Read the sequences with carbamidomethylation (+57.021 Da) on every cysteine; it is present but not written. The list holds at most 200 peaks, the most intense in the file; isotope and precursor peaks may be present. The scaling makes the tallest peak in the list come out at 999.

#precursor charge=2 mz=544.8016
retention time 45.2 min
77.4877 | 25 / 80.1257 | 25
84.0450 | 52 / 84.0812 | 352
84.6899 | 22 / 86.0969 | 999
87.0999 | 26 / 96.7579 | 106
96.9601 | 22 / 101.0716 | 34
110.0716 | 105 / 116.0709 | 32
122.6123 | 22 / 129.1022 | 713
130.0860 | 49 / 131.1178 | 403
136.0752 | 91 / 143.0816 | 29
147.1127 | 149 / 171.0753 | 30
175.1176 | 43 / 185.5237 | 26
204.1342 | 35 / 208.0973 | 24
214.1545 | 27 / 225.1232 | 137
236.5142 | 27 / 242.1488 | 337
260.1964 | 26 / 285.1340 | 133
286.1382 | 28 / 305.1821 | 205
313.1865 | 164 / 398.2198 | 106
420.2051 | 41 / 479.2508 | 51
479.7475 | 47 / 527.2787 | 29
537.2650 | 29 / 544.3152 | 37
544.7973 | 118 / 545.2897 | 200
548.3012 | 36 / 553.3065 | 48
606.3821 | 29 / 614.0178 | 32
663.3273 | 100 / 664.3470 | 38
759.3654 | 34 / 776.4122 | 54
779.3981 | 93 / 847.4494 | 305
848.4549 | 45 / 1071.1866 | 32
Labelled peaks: y1 +K 147.11, y2 +G 204.13, y3 +T 305.18, y4 +D 420.21, y5 +K 548.30, y6 +D 663.33, y7 +L 776.41, y8 +A 847.45, b2 +LQ 242.15, b3 +A 313.19, y1-H2O 129.10, y1-NH3 130.09, y9-H2O++ 479.25, b2-NH3 225.12, a2 214.15, prec++ 544.80, imm Q-NH3 84.05, imm K-NH3 84.08, imm L/I 86.10, imm Q 101.07, imm L/I isotope 87.10, y8 isotope 848.45
Plausible peptides:
- LQALDKDTGK	0.99
PTMs: none | Chemical formula: C46H81N13O17 | Share of listed intensity explained: 67% | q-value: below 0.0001 | Order taken from the database: L1-Q2

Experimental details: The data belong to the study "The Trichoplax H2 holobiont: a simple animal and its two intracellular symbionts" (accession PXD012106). Sampled organism(s): Trichoplax sp. H2. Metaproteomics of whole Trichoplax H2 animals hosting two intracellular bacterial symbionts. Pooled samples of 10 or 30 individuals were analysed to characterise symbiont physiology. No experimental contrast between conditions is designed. Sample details: material: whole animals. The protease used was trypsin. Instrument: Q Exactive; fragmentation: HCD.